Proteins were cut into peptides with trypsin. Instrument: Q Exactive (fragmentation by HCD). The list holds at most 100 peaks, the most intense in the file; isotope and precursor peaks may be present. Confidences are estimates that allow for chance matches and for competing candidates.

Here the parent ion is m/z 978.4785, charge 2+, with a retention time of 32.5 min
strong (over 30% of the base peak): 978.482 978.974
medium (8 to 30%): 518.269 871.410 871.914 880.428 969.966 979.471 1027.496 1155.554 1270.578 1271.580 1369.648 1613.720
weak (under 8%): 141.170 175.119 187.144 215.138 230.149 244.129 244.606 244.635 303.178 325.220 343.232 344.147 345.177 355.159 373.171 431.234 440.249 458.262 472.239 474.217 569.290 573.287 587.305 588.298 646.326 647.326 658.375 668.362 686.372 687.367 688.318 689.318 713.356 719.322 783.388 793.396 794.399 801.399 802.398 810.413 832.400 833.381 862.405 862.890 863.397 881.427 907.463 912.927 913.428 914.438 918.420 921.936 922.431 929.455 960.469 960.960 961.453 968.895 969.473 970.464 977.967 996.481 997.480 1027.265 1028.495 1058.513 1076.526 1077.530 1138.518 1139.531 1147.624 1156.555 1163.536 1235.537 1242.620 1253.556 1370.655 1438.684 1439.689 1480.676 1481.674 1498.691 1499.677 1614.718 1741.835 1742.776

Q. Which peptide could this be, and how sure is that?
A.
#1 LTKDEVDQFSFQSQQR, 99%

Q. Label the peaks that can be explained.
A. {"175.12": "y1", "303.18": "y2", "431.23": "y3", "518.27": "y4", "646.33": "y5", "793.40": "y6", "880.43": "y7", "1027.50": "y8", "1155.55": "y9", "1270.58": "y10", "1369.65": "y11", "1498.69": "y12", "1613.72": "y13", "871.41": "y14^2", "921.94": "y15^2", "215.14": "b2", "343.23": "b3", "458.26": "b4", "587.31": "b5", "686.37": "b6", "801.40": "b7", "929.46": "b8", "1076.53": "b9", "1438.68": "b12", "863.40": "y7-17", "1138.52": "y9-17", "1253.56": "y10-17", "1480.68": "y12-18", "862.89": "y14-17^2", "913.43": "y15-17^2", "325.22": "b3-18", "440.25": "b4-18", "569.29": "b5-18", "668.36": "b6-18", "783.39": "b7-18", "1058.51": "b9-18", "187.14": "a2", "658.38": "a6", "969.47": "precursor-18^2", "969.97": "precursor-17^2", "978.48": "precursor^2", "230.15": "internal TK", "244.13": "internal KD", "344.15": "internal DEV", "345.18": "internal TKD", "355.16": "internal KDE-18", "373.17": "internal KDE", "472.24": "internal KDEV", "474.22": "internal TKDE", "647.33": "y5 13C", "794.40": "y6 13C", "802.40": "b7 13C", "871.91": "y14^2 13C", "881.43": "y7 13C", "922.43": "y15^2 13C", "970.46": "precursor-17^2 13C", "1028.50": "y8 13C", "1077.53": "b9 13C", "1139.53": "y9-17 13C", "1156.56": "y9 13C", "1271.58": "y10 13C", "1370.66": "y11 13C", "1439.69": "b12 13C", "1481.67": "y12-18 13C", "1614.72": "y13 13C"}